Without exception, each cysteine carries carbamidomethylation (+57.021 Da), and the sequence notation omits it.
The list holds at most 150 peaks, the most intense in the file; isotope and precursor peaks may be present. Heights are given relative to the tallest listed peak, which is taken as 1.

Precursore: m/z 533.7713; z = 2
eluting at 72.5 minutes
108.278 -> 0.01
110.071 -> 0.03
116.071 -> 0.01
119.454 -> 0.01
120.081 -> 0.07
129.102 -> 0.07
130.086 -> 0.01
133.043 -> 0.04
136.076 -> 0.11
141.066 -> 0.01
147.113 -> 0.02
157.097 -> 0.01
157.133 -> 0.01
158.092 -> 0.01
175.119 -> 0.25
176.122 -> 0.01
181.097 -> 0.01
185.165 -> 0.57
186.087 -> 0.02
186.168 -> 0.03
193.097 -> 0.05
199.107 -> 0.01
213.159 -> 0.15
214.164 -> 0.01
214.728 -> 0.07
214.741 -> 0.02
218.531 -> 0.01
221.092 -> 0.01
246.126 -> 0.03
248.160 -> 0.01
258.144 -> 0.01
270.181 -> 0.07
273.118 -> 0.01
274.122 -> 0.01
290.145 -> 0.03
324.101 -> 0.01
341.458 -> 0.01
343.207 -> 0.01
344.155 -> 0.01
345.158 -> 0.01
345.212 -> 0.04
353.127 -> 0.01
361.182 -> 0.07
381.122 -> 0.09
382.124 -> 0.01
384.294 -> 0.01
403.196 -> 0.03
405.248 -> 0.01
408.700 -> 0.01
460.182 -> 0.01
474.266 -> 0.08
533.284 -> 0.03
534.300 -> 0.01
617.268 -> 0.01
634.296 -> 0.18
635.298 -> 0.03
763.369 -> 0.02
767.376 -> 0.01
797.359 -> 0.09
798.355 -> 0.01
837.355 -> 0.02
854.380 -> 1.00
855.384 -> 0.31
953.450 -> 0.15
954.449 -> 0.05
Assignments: 175.119 -> y1; 290.145 -> y2; 361.182 -> y3; 474.266 -> y4; 634.296 -> y5; 797.359 -> y6; 854.380 -> y7; 953.450 -> y8; 213.159 -> b2; 270.181 -> b3; 158.092 -> y1-NH3; 273.118 -> y2-NH3; 344.155 -> y3-NH3; 617.268 -> y5-NH3; 837.355 -> y7-NH3; 185.165 -> a2; 129.102 -> VG-CO internal; 157.097 -> VG internal; 193.097 -> GY-CO internal; 221.092 -> GY internal; 246.126 -> CI-CO internal; 274.122 -> CI internal; 324.101 -> YC internal; 345.158 -> CIA internal; 381.122 -> GYC internal; 460.182 -> CIAD internal; 133.043 -> immonium C(cam); 136.076 -> immonium Y; 176.122 -> y1 M+1; 186.168 -> a2 M+1; 214.164 -> b2 M+1; 382.124 -> GYC internal M+1; 635.298 -> y5 M+1; 798.355 -> y6 M+1; 855.384 -> y7 M+1; 954.449 -> y8 M+1
Shortlist:
1. IVGYCIADR (prob. 99%)
Molecular formula: C46H75N13O14S | Calculated mass: 1065.5277 Da | Matched intensity: 88% | Cleavages seen: 8 of 8 | Order taken from the database: none

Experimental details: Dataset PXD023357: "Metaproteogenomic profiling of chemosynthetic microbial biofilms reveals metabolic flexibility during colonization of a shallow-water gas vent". Conditions of this sample: organism: microbial mat metagenome (Epsilon- and Gammaproteobacteria); material: filamentous microbial biofilm; setting: shallow-water marine gas vent, about 3 m depth; extract: total protein, Laemmli buffer and urea, in-gel trypsin digest; method: label-free nanoLC-MS/MS, C18, Q Exactive HF, data-dependent acquisition. Protease used: trypsin.